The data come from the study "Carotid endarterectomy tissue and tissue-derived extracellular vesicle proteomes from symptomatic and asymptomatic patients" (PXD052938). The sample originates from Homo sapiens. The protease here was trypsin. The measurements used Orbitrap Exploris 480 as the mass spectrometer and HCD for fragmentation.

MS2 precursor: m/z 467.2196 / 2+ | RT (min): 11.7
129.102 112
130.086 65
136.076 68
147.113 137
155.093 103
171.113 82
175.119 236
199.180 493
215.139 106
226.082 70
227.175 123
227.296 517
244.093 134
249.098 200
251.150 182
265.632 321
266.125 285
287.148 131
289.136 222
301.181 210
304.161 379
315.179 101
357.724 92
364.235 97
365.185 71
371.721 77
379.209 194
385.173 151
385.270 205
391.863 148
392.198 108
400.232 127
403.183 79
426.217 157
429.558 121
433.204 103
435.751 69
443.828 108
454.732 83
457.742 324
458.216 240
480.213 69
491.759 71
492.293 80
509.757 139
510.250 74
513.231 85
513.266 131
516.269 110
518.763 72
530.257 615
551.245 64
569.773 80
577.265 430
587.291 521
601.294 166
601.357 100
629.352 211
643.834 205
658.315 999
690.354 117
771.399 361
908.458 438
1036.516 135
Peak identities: 147.113 = y1, 365.185 = y3, 480.213 = y4, 577.265 = y5, 289.136 = y5^2, 690.354 = y6, 244.093 = b2, 129.102 = y1-H2O, 130.086 = y1-NH3, 513.266 = y5-CH4SO, 226.082 = b2-H2O, 551.245 = b5-H2O, 458.216 = precursor-H2O^2
Plausible peptides:
1) QDLPDAM[+15.9949]K: 0.85
2) something unlisted: 0.15
Modified residues: oxidation on M7 | Elemental formula: C38H64N10O15S | Monoisotopic mass: 932.4273 Da | Precursor error: -2.9 ppm | Backbone bonds with an ion: 5 of 7 | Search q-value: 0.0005 | Taxon: Homo sapiens | Residues the ladder does not order: Q1-D2, A6-M7